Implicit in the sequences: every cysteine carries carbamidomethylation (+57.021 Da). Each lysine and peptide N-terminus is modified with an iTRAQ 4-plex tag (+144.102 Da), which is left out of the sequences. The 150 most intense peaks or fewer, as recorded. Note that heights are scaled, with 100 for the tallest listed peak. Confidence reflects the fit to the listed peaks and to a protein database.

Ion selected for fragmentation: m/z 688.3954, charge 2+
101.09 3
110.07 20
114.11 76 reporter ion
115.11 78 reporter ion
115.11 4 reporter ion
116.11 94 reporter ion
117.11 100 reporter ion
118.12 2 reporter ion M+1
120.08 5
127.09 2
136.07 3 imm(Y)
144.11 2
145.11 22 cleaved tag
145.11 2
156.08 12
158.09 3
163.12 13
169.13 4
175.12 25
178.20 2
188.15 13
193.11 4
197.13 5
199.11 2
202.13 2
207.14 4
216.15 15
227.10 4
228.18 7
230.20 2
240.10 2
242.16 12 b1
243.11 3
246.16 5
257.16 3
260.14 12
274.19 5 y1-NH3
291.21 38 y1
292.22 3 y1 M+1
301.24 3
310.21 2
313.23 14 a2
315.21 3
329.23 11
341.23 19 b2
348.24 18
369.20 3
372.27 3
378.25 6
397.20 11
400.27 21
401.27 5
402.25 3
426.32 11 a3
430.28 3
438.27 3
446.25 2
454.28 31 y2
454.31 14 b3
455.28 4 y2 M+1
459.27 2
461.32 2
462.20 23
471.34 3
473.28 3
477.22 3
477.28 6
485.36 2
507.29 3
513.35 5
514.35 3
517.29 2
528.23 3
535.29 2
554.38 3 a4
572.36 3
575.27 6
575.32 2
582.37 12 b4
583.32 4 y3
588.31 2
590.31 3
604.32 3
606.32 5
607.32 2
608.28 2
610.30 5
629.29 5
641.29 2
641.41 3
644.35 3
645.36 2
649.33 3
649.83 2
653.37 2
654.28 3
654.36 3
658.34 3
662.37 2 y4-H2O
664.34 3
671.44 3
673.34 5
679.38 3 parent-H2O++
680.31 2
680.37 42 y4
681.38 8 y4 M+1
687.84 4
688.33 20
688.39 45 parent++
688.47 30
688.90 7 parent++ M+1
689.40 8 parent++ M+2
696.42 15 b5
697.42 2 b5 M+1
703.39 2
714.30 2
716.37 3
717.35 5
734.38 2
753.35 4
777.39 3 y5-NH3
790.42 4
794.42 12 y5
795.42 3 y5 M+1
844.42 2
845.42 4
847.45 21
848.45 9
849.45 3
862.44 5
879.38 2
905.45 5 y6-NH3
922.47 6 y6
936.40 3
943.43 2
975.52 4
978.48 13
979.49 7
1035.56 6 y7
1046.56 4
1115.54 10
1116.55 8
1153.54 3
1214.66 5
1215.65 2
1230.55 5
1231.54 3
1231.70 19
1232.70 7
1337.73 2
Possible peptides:
1. PVIQNPEYK - very high, 99%
Modified residues: only the fixed ones | Theoretical neutral mass: 1374.7751 Da | Precursor error: +0.8 ppm | Share of listed intensity explained: 53% | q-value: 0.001 | Source protein: Calreticulin (Calr, P14211) | Measured neutral mass: 1374.776 Da

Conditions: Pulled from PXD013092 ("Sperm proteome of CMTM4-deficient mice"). organism=Mus musculus. The proteins were cleaved with trypsin. Source instrument: Q Exactive.